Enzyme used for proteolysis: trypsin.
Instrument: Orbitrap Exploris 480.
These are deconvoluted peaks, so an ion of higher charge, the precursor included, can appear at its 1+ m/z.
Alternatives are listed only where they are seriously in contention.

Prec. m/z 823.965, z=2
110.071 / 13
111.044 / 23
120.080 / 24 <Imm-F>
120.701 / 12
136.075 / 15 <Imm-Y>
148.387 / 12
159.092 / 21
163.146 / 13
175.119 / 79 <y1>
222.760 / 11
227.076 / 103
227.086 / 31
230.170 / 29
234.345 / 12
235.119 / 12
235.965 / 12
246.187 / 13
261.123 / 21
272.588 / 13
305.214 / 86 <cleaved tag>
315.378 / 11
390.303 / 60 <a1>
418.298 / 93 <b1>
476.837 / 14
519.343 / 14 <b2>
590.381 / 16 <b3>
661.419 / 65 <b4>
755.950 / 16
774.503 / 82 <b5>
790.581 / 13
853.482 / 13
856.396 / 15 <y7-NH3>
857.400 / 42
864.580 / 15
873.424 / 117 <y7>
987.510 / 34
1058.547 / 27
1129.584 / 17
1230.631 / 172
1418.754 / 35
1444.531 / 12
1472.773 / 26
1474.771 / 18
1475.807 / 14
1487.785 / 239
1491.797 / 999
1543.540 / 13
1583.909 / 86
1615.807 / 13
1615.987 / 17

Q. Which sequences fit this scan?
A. [TMTpro]-ITAAIPYFGYAR (0.99)

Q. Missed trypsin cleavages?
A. Zero.

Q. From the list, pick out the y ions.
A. y1 and y7.

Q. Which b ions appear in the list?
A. b1, b2, b3, b4 and b5.

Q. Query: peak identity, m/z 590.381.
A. m/z: 590.381 | Ion: b3 | Description: the first 3 residues (ITA), charge 1+